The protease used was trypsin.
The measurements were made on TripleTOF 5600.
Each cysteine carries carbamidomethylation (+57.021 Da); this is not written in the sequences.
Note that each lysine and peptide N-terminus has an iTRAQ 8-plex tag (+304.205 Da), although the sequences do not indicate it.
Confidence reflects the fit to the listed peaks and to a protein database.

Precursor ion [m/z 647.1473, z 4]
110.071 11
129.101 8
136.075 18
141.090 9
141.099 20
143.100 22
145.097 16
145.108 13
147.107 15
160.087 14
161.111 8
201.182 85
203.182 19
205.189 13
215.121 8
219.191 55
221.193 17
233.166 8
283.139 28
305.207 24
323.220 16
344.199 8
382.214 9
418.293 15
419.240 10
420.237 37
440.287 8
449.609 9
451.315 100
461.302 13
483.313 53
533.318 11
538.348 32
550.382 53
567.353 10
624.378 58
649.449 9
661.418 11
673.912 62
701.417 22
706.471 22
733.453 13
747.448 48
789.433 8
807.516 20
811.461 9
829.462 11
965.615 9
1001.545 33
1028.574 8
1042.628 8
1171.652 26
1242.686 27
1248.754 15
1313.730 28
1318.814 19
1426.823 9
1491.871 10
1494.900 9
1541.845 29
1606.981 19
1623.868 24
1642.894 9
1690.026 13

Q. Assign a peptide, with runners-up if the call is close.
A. DIKPANVFITATGVVK
P(correct): 0.99
Could also be: n/a

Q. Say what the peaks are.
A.
mz,ion
451.32,y1
550.38,y2
649.45,y3
706.47,y4
807.52,y5
420.24,b1
533.32,b2
965.62,b3
483.31,b3++
567.35,b5++
624.38,b6++
673.91,b7++
747.45,b8++
1606.98,b9
283.14,internal PAN

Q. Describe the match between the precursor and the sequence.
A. Theoretical m/z 647.1503; mass error -4.6 ppm.